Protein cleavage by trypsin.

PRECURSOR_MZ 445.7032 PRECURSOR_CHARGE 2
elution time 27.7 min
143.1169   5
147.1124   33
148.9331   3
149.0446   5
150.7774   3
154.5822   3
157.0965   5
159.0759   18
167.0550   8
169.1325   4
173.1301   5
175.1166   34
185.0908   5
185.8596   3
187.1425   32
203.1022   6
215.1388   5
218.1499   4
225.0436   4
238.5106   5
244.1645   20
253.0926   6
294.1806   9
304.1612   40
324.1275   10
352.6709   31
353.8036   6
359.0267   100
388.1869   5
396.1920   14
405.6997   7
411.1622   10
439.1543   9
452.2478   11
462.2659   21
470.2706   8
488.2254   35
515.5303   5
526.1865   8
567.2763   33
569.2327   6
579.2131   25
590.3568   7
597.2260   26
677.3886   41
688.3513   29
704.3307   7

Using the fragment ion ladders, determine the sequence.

The neutral mass is 889.392 Da for the 2+ precursor at m/z 445.7032.

The y series goes from the C-terminus, and its starting value is water plus a proton (19.018):
y1 147.1124: +128.0946 = K
y2 294.1806: +147.0682 = F
y4 452.2478: +158.0672 = a gap that could be A + S, or G + T
y5 567.2763: +115.0285 = D
y6 704.3307: +137.0544 = H
Spacing between the final y ion and MH+: 186.07 = a gap that could be W, or A + D, or E + G

b-ion ladder, read starting at the N-terminus, from a single proton (1.007):
b? 324.1275: +323.1202 = a gap that could be H + W
b? 439.1543: +115.0268 = D
b? 526.1865: +87.0322 = S
b? 597.2260: +71.0395 = A
From: last b ion; to: whole peptide (MH+ - H2O); difference: 275.16 = a gap that could be F + K

Together the steps give (186.07 Da)HDSAFK, with each open stretch written as its mass.

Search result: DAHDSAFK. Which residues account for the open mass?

186.07 Da is DA, whose residues add up to 186.064.
Peptide mass: 889.393 Da (calculated).

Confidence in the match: near certain, 99%
What each peak is:
| m/z | ion |
|---|---|
| 147.11 | y1 |
| 294.18 | y2 |
| 452.25 | y4 |
| 567.28 | y5 |
| 704.33 | y6 |
| 352.67 | y6^2+ |
| 388.19 | y7^2+ |
| 324.13 | b3 |
| 439.15 | b4 |
| 526.19 | b5 |
| 597.23 | b6 |
| 579.21 | b6-H2O |
| 159.08 | a2 |
| 411.16 | a4 |
| 569.23 | a6 |